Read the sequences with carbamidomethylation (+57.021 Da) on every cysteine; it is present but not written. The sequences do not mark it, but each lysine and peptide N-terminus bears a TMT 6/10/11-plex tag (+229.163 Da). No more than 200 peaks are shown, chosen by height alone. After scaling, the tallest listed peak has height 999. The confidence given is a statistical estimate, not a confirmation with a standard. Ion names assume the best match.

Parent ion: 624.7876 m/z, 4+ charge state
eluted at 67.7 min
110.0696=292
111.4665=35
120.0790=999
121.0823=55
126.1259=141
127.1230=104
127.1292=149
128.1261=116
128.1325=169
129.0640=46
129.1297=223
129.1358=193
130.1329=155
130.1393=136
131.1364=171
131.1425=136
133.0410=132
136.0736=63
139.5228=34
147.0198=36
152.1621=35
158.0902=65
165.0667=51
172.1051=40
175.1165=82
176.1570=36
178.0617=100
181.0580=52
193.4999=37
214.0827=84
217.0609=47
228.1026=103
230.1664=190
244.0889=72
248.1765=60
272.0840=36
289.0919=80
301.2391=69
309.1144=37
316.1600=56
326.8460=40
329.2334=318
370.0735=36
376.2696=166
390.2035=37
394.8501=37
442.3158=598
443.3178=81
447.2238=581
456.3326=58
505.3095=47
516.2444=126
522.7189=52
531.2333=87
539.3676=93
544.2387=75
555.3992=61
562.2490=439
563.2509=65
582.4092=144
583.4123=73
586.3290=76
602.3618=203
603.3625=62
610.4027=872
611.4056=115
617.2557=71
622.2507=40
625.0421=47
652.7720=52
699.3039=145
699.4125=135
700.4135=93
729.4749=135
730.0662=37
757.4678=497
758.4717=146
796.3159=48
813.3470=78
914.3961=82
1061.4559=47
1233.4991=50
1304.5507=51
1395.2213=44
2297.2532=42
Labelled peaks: imm. F at 120.08, b4 at 610.40, b2 at 442.32, y5 at 447.22, b5 at 757.47, y6 at 562.25, b1 at 329.23, imm. H at 110.07, tag reporter at 129.13, tag reporter at 129.14, cleaved tag at 230.17, tag reporter at 131.14, tag reporter at 128.13, tag reporter at 130.13, tag reporter at 127.13, b5 M+1 at 758.47, y7 at 699.30, a4 at 582.41, tag reporter at 126.13, tag reporter at 130.14, tag reporter at 131.14, a5 at 729.47, imm. C(cam) at 133.04, tag reporter at 128.13, b4 M+1 at 611.41, tag reporter at 127.12, b3 at 539.37, y10++ at 531.23, y9 at 914.40, y1 at 175.12, b2 M+1 at 443.32, int(CQ) at 289.09, y8 at 813.35, y6-H2O at 544.24, a4 M+1 at 583.41, int(AGD) at 244.09, y12++ at 617.26, a1 at 301.24, y1-NH3 at 158.09, y6 M+1 at 563.25, int(PAF) at 316.16, imm. F M+1 at 121.08, y10-NH3++ at 522.72, y13++ at 652.77, y13 at 1304.55, y12 at 1233.50, y8-NH3 at 796.32, y10 at 1061.46, int(AG) at 129.06, y4 at 390.20
First choice: VIPAFM(+15.99)CQAGDFTNHN(+0.98)GTGGR
Reliability: 0.99
Modified residues: oxidation on M6 and deamidation on N16
Molecular formula: C103[13C]4H163N30[15N]O34S2
Monoisotopic mass: 2495.1525 Da
Cleavages seen: 15 of 20
Source protein: Peptidyl-prolyl cis-trans isomerase F, mitochondrial (Ppif, Q99KR7)
Neutral mass: 2495.121 Da

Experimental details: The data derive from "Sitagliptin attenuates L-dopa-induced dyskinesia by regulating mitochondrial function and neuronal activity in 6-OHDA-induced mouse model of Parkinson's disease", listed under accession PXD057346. The sample originates from Mus musculus. Recorded for this sample: run type: fraction series; material: striatum; mixed conditions: vehicle + L-dopa and sitagliptin + L-dopa; fraction: fraction 05. Protease for the digest: trypsin. MS2 spectra: HCD, acquired on Orbitrap Exploris 240.